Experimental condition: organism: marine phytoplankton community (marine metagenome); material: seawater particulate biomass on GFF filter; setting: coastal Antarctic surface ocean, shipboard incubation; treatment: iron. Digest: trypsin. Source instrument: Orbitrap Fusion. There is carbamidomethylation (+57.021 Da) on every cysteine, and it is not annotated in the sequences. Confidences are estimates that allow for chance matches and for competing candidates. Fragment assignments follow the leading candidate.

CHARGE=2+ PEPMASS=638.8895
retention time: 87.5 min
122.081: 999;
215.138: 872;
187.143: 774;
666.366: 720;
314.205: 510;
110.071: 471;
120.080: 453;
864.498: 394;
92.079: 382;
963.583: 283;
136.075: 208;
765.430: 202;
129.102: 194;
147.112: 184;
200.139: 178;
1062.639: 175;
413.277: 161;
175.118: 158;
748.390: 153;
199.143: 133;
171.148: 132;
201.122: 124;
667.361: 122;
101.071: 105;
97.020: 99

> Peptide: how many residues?
Length: 12 residues.

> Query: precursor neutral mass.
Multiplying (m/z − 1.00728) by 2 gives a neutral mass of 1275.764 Da.

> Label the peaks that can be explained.
  110.071 H immonium
  171.148 internal-VV-CO
  175.118 y1
  187.143 a2
  199.143 internal-VV
  215.138 b2
  314.205 b3
  413.277 b4
  666.366 y6
  765.430 y7
  864.498 y8
  963.583 y9
  1062.639 y10

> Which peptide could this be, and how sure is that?
1. TIVVVVPSHGIR 0.99